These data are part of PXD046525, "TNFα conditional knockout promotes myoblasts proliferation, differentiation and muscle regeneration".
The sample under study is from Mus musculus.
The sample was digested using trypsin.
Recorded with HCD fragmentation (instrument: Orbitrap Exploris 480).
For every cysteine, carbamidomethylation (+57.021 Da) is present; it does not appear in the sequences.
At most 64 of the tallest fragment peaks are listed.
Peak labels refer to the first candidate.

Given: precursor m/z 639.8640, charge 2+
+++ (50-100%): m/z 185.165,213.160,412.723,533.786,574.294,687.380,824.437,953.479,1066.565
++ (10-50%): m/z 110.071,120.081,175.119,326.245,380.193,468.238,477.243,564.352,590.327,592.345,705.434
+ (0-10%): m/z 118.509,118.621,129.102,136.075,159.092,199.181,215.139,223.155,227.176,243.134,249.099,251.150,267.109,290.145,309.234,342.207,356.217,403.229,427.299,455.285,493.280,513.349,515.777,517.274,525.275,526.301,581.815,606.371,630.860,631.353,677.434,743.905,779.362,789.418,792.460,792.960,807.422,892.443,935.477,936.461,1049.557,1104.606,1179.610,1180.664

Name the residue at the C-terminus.
Arginine (R)

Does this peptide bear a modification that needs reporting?
No.

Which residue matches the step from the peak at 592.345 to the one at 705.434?
The gap equals 113.089 and corresponds to leucine or isoleucine (L/I), which has a residue mass of 113.084.

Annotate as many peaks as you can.
175.119: y1, 290.145: y2, 403.229: y3, 517.274: y4, 574.294: y5, 687.380: y6, 824.437: y7, 412.723: y7 2+, 953.479: y8, 477.243: y8 2+, 1066.565: y9, 533.786: y9 2+, 590.327: y10 2+, 213.160: b2, 326.245: b3, 455.285: b4, 592.345: b5, 705.434: b6, 1104.606: b10, 935.477: y8-H2O, 936.461: y8-NH3, 468.238: y8-H2O 2+, 525.275: y9-NH3 2+, 581.815: y10-NH3 2+, 185.165: a2, 564.352: a5, 677.434: a6, 630.860: p-H2O 2+, 631.353: p-NH3 2+, 199.181: internal LI-CO, 215.139: internal IE-CO, 223.155: internal HI-CO, 227.176: internal LI, 243.134: internal IE, 249.099: internal EH-H2O, 251.150: internal HI, 267.109: internal EH, 356.217: internal LIE, 380.193: internal IEH, 493.280: internal LIEH, 110.071: imm. H

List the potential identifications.
#1 VLIEHIGNLDR (prob. 0.99)

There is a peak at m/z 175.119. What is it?
The identity of the m/z 175.119 peak is y1: the last residue (R), charge 1+.